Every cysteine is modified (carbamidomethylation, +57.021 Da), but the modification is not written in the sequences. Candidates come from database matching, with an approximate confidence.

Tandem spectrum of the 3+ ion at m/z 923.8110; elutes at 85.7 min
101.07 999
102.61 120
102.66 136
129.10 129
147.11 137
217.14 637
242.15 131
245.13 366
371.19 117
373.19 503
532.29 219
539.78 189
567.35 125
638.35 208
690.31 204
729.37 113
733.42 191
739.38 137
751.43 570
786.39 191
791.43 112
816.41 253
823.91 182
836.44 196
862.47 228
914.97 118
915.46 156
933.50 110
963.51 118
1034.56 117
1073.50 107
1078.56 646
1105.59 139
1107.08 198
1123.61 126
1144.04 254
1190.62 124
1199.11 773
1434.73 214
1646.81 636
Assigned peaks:
* 147.11 = y1 +K
* 739.38 = y6
* 1078.56 = y9 +PEI
* 539.78 = y9^2
* 1434.73 = y13
* 1646.81 = y15 +PD
* 823.91 = y15^2
* 1107.08 = y20^2
* 1199.11 = y22^2 +PS
* 245.13 = b2 +ML
* 373.19 = b3 +Q
* 1123.61 = b10
* 129.10 = y1-H2O
* 1190.62 = y22-NH3^2
* 217.14 = a2
* 242.15 = internal-LQ
* 567.35 = internal-PVEKI
* 638.35 = internal-PSPVEK
* 101.07 = Q immonium
Rank 1: MLQPSPVEKIPDGPTTPEIAYQMVK (confidence 0.90)
Chemical formula: C124H201N29O38S2 | Error: -0.6 ppm | Bonds covered: 8 of 24 | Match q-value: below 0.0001 | Stretches of unproven order: M1-L2, P4-S5, P6-I10, P11-D12, G13-T16, P17-I19, A20-V24

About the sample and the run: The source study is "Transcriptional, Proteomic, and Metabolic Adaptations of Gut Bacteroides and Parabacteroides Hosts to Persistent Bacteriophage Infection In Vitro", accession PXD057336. The digestion used trypsin. Fragmentation by HCD; spectra measured on Orbitrap Exploris 480.